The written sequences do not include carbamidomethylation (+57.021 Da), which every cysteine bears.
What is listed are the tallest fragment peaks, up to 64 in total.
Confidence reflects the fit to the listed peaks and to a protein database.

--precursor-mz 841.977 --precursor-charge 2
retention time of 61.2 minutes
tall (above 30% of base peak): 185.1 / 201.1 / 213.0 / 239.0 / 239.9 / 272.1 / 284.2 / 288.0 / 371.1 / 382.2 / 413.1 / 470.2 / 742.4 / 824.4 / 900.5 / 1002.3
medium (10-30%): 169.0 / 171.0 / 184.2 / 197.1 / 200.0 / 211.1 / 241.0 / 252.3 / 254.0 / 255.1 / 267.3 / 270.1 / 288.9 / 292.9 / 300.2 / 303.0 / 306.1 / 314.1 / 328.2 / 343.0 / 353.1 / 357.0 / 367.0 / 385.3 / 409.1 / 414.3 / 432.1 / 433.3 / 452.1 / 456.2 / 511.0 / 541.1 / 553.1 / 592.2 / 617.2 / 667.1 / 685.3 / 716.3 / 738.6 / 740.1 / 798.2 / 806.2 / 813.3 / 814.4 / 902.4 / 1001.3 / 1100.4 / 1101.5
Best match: VIAEAVVTSPVGQEGVK [almost certain]
Modifications: none
Elemental formula: C74H127N19O25
Monoisotopic mass: 1681.9251 Da
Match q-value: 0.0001
Measured neutral mass: 1681.939 Da
Stretches of unproven order: V1-I2, A5-V6, G12-Q13, G15-K17
Annotation: 185.1 a2+; 213.0 b2+; 284.2 b3+; 303.0 y3+; 413.1 b4+; 432.1 y4+; 456.2 a5+; 617.2 y6+; 716.3 y7+; 813.3 y8+; 900.5 y9+; 1001.3 y10+; 1100.4 y11+; 1101.5 y11+ M+1

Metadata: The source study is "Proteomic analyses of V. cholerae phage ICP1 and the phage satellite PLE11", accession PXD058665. The study's record names Vibrio cholerae O1 biovar El Tor str. N16961 and Vibrio phage ICP1_2006_E. The sample: strain: ICP1_2006_Dha_E deltaCRISPR deltacas2-3; material: purified ICP1 virions; genotype: PLE-negative host; treatment: infection with ICP1_2006_Dha_E deltaCRISPR deltacas2-3 at MOI 2.5. Digestion of the proteins employed trypsin. Tandem mass spectra were obtained on Orbitrap Fusion Lumos by means of HCD fragmentation. Fragments were measured at unit resolution, so match them within 0.5 m/z.